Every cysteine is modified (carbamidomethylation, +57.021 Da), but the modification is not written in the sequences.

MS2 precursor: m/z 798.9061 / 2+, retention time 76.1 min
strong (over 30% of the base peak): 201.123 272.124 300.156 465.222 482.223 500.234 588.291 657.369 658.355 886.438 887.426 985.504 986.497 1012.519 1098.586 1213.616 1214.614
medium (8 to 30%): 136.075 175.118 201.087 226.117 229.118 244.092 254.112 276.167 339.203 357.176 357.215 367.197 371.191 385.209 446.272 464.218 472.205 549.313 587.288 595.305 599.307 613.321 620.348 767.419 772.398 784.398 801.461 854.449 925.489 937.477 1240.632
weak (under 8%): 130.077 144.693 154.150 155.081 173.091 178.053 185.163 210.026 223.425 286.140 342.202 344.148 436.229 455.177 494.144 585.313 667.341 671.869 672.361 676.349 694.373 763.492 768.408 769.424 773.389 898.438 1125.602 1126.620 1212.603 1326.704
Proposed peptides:
1. DLQDLSASFAINFR: 0.99
Molecular formula: C71H109N19O23
Monoisotopic mass: 1595.7944 Da
Precursor mass error: +2.1 ppm
Intensity explained: 18%
Bonds covered: 11 of 13
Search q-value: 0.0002
Protein match: Prohibitin (phb, P72754)
Protein positions: 86-99
Protein's organism: Synechocystis sp.
Measured neutral mass: 1595.798 Da
Fragment assignments:
m/z 175.12: y1
m/z 436.23: y3
m/z 549.31: y4
m/z 620.35: y5
m/z 767.42: y6
m/z 854.45: y7
m/z 925.49: y8
m/z 1012.52: y9
m/z 1125.60: y10
m/z 1240.63: y11
m/z 229.12: b2
m/z 357.18: b3
m/z 472.21: b4
m/z 455.18: b4-NH3
m/z 201.12: a2
Probable co-eluting peptide: EAALDIVNDPNGITR [z=2] - b2 201.09, b3 272.12, y2 276.17, b4 385.21, y4 446.27, b5 500.23, b6 613.32, y6 657.37, y7 772.40, y8 886.44, y9 985.50, y10 1098.59, y11 1213.62, y12 1326.70

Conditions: Source organism: Synechocystis sp. PCC 6803 substr. GT-S. Proteolysis: trypsin. Spectra were acquired on Q Exactive HF.